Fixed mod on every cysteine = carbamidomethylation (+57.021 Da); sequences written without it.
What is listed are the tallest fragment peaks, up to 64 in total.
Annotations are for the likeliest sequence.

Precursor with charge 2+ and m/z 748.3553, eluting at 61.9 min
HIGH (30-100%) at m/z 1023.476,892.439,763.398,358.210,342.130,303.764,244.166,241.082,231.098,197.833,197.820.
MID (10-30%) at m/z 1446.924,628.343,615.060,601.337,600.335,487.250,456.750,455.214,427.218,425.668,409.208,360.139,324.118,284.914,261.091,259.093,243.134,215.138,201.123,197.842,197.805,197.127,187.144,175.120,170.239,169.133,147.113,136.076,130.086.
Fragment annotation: y1 (147.113); y2 (244.166); y3 (358.210); y4 (487.250); y5 (600.335); y6 (763.398); y7 (892.439); y8 (1023.476); b2 (259.093); b3 (360.139); y1-NH3 (130.086); b2-H2O (241.082); b3-H2O (342.130); b4-H2O (455.214); a2 (231.098); internal TL-CO (187.144); internal TL-H2O (197.127); internal TL (215.138); internal LE (243.134); internal ME (261.091); imm Y (136.076)
Top candidate: EETLMEYLENPK (prob. 0.99)
PTMs: none
Monoisotopic mass: 1494.6912 Da
Mass error: +3.2 ppm
Matched intensity: 64%
Bond coverage: 10 of 11
Measured neutral mass: 1494.696 Da
Stretches of unproven order: none

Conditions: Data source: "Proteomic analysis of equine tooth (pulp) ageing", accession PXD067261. Organism: Equus caballus. Label-free proteomics of horse cheek tooth dental pulp to characterise protein changes with ageing and dental disease. Teeth came from mature adult, old healthy and diseased (apical infection) horses, with old healthy teeth as age-matched controls for disease. The sample: material: dental pulp of cheek tooth; extract: guanidine hydrochloride extract. Proteins were proteolysed with trypsin. Instrument | Q Exactive HF.